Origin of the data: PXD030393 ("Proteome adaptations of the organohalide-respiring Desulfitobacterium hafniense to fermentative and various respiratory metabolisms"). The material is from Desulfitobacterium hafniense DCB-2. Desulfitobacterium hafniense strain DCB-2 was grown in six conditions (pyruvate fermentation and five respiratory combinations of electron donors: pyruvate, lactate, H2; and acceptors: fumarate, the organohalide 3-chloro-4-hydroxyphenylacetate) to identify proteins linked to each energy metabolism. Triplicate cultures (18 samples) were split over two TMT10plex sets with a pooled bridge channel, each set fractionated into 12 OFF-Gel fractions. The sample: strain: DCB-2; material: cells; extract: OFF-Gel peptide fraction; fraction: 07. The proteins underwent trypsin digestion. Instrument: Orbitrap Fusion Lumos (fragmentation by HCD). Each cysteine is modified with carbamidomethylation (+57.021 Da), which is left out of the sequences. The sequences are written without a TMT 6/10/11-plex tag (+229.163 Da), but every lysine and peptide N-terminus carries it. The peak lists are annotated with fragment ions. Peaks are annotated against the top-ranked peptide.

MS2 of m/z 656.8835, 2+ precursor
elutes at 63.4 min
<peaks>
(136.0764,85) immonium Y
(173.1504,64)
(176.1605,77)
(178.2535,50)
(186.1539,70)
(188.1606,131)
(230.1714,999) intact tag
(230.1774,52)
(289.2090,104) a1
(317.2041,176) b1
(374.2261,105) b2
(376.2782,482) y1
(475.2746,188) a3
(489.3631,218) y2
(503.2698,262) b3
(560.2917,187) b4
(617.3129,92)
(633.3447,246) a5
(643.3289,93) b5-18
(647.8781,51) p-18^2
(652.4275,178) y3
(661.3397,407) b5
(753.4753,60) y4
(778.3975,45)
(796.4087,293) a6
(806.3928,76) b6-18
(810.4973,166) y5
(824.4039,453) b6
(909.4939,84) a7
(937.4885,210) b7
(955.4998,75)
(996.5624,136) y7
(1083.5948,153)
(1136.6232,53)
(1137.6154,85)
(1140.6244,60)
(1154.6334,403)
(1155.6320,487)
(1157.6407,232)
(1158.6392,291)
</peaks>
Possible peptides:
* SGEGTYIK | 99%
PTMs: only the fixed ones; Elemental formula: C53[13C]8H99N11[15N]2O18; Calculated monoisotopic mass: 1311.7440 Da; Precursor mass error: +6.4 ppm; Protein: GntR domain protein (Dhaf_3405, B8FPJ1); Position in protein: 68-75; Neutral mass: 1311.752 Da; Order not shown by the fragments: none